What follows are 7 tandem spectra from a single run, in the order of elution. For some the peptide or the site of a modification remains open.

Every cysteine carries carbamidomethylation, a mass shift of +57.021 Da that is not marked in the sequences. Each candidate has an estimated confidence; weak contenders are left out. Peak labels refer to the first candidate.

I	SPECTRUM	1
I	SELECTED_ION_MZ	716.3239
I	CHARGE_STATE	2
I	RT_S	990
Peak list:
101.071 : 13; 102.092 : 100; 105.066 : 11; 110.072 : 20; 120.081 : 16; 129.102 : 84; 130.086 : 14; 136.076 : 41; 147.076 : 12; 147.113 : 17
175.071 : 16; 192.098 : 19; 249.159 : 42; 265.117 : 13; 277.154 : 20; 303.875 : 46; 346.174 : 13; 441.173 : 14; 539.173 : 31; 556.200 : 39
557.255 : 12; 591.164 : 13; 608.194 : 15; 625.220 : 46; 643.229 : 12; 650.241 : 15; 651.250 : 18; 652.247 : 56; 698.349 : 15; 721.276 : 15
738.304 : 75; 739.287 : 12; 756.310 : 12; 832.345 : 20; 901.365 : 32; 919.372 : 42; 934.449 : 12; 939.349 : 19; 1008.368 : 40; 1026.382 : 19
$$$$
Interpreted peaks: nothing assigned
Candidate sequences: unassigned

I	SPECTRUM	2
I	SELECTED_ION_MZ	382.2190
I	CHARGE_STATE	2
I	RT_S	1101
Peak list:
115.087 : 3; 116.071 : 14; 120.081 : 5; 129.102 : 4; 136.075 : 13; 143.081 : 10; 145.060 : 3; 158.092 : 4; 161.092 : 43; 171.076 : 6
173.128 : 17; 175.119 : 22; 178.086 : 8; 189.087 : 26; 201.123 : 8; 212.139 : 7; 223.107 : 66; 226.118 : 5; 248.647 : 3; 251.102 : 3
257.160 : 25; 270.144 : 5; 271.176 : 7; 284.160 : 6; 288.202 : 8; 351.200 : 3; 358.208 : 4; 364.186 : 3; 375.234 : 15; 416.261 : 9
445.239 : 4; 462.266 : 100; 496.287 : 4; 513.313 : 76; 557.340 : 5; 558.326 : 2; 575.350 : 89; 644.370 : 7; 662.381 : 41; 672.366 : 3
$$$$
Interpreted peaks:
158.09	y1-NH3
161.09	a2
171.08	b2-H2O
173.13	SL-CO internal
175.12	y1
189.09	b2
201.12	SL internal
271.18	y2-NH3
284.16	b3-H2O
288.20	y2
358.21	y3-NH3
375.23	y3
445.24	y4-NH3
462.27	y4
557.34	y5-H2O
558.33	y5-NH3
575.35	y5
644.37	y6-H2O
662.38	y6
Candidate sequences:
1) TSLSSLR [high]
Modified residues: none | Precursor error: -0.2 ppm

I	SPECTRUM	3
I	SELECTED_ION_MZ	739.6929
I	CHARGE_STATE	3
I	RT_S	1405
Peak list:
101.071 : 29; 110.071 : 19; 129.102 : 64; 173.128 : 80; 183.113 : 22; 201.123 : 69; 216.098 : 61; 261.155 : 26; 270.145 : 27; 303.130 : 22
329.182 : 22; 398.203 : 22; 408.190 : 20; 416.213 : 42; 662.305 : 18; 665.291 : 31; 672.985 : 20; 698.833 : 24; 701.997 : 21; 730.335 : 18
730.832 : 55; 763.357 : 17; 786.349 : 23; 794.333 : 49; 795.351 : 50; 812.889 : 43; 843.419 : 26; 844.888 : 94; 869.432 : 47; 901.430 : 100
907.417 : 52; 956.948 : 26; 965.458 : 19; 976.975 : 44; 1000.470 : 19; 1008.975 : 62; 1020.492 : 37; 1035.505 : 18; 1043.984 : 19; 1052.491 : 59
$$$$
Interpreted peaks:
101.07	Q immonium
110.07	H immonium
129.10	y1-H2O
173.13	a2
183.11	b2-H2O
201.12	b2
216.10	SQ internal
261.16	y2
270.15	b3-H2O
303.13	SSQ internal
329.18	SQL internal
398.20	b4-H2O
408.19	y3
416.21	b4
662.31	y10++
665.29	y5
672.99	y16+++
698.83	y11-CH4SO++
702.00	y17+++
730.34	y6-CH4SO
730.83	y11++
763.36	y12-CH4SO++
786.35	y12-H2O++
794.33	y6
795.35	y12++
812.89	y13-CH4SO++
843.42	y7-CH4SO
844.89	y13++
869.43	y14-CH4SO++
901.43	y14++
907.42	y7
956.95	y15-NH3++
965.46	y15++
976.98	y16-CH4SO++
1000.47	y16-NH3++
1008.98	y16++
1020.49	y17-CH4SO++
1035.51	y8
1043.98	y17-NH3++
1052.49	y17++
Candidate sequences:
1) LSSQLVEHCQKLEEQM(ox)NK [high]
Modified residues: oxidation on M16 | Precursor error: +0.1 ppm

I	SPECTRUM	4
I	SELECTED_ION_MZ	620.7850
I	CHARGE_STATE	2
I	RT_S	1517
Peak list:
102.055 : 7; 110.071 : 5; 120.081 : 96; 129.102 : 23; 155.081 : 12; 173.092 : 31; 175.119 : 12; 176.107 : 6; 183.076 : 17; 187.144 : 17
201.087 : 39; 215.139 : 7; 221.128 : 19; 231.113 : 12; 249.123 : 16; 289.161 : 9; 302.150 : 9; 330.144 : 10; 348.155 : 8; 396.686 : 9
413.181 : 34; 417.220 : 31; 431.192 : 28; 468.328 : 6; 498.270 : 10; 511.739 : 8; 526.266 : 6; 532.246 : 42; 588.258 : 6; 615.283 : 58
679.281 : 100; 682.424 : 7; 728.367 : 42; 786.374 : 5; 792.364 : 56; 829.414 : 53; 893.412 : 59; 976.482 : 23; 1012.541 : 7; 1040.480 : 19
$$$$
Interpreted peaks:
102.06	a1
120.08	F immonium
173.09	a2
175.12	y1
183.08	b2-H2O
187.14	TI-CO internal
201.09	b2
215.14	TI internal
221.13	FT-CO internal
231.11	FT-H2O internal
249.12	FT internal
289.16	y2
330.14	b3-H2O
348.16	b3
396.69	y6++
417.22	y3
431.19	b4-H2O
511.74	y8-H2O++
532.25	y4
615.28	y5-CH4SO
679.28	y5
728.37	y6-CH4SO
792.36	y6
829.41	y7-CH4SO
893.41	y7
976.48	y8-CH4SO
1040.48	y8
Candidate sequences:
1) EAFTIM(ox)DQNR [high]
Modified residues: oxidation on M6 | Precursor error: +0.0 ppm

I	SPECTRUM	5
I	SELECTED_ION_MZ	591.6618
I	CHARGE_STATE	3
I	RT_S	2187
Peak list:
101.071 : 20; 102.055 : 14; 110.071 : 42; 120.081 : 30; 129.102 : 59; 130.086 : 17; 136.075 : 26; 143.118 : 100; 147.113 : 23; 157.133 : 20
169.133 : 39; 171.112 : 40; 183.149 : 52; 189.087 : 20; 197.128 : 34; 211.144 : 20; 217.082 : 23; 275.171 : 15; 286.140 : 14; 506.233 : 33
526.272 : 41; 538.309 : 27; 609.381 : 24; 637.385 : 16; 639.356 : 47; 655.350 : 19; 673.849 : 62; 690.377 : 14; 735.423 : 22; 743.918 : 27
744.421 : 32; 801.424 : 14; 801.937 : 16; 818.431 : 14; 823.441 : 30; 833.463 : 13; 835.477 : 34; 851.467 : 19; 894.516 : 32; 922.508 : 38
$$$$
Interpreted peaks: nothing assigned
Candidate sequences: none found

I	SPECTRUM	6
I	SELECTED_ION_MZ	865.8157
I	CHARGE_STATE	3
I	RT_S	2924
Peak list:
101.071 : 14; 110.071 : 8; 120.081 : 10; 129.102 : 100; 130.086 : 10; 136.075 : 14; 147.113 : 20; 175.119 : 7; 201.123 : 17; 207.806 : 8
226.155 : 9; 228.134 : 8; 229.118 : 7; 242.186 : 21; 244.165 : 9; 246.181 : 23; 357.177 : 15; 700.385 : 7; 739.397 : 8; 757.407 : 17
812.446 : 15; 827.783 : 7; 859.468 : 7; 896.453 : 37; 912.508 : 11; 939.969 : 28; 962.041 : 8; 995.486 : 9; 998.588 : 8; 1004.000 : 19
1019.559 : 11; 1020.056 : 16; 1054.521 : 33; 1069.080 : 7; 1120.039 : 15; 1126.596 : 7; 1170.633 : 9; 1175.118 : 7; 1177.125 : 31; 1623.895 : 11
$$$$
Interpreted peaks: nothing assigned
Candidate sequences: unidentified

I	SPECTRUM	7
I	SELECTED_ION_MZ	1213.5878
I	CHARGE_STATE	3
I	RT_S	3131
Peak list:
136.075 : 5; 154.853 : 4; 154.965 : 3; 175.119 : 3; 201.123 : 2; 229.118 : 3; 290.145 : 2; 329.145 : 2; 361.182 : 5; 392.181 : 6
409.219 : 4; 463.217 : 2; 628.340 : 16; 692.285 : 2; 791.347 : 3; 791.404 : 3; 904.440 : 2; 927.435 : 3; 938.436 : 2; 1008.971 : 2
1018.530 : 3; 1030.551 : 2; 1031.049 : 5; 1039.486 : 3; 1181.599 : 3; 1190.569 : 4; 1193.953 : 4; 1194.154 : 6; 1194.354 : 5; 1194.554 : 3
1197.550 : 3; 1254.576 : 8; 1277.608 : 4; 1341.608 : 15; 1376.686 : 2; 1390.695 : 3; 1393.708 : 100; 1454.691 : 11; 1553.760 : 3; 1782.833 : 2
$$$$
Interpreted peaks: nothing assigned
Candidate sequences: no reliable match

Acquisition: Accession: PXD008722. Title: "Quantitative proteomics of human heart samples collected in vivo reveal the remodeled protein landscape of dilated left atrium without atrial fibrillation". Organism of origin: Homo sapiens. Conditions of this sample: material: right atrium biopsy; clinical group: mitral valve regurgitation; fraction: 4. Digestion enzyme: trypsin. How were the spectra acquired? On Q Exactive, using HCD.